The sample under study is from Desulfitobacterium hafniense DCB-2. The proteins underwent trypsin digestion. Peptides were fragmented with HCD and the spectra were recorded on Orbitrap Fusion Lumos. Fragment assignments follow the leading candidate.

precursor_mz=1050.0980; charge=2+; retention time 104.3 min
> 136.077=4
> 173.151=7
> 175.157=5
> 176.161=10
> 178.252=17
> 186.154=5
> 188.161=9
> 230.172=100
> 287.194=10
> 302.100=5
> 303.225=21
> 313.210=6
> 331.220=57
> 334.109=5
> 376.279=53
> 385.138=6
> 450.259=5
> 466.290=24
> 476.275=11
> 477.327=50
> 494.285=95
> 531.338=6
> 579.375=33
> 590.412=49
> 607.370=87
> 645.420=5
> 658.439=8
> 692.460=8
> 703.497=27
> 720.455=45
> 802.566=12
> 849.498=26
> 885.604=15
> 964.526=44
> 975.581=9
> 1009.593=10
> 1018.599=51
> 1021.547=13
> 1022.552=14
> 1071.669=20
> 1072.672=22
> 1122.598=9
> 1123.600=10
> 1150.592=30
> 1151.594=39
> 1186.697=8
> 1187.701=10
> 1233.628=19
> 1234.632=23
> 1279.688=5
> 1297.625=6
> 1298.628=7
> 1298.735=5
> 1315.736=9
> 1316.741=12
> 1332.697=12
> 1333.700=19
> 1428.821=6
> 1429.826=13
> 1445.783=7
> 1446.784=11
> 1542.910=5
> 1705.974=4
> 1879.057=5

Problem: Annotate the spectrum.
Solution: 376.279 -> y1+; 477.327 -> y2+; 590.412 -> y3+; 703.497 -> y4+; 802.566 -> y5+; 331.220 -> b1+; 494.285 -> b2+; 607.370 -> b3+; 720.455 -> b4+; 849.498 -> b5+; 964.526 -> b6+; 1021.547 -> b7+; 1150.592 -> b8+; 1297.625 -> b9+; 885.604 -> y6-CH4SO+; 1071.669 -> y8-CH4SO+; 1186.697 -> y9-CH4SO+; 1315.736 -> y10-CH4SO+; 1428.821 -> y11-CH4SO+; 476.275 -> b2-H2O+; 1233.628 -> b9-CH4SO+; 1332.697 -> b10-CH4SO+; 1445.783 -> b11-CH4SO+; 303.225 -> a1+; 466.290 -> a2+; 579.375 -> a3+; 692.460 -> a4+; 1122.598 -> a8+; 302.100 -> internal EDG; 334.109 -> internal GEM(ox); 136.077 -> immonium Y; 230.172 -> tag ion; 1022.552 -> b7+ M+1; 1072.672 -> y8-CH4SO+ M+1; 1123.600 -> a8+ M+1; 1151.594 -> b8+ M+1; 1187.701 -> y9-CH4SO+ M+1; 1234.632 -> b9-CH4SO+ M+1; 1298.628 -> b9+ M+1; 1316.741 -> y10-CH4SO+ M+1; 1333.700 -> b10-CH4SO+ M+1; 1446.784 -> b11-CH4SO+ M+1

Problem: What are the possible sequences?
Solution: (tmt)-TYIIEDGEM(ox)VILTK(tmt)
Posterior probability: 0.99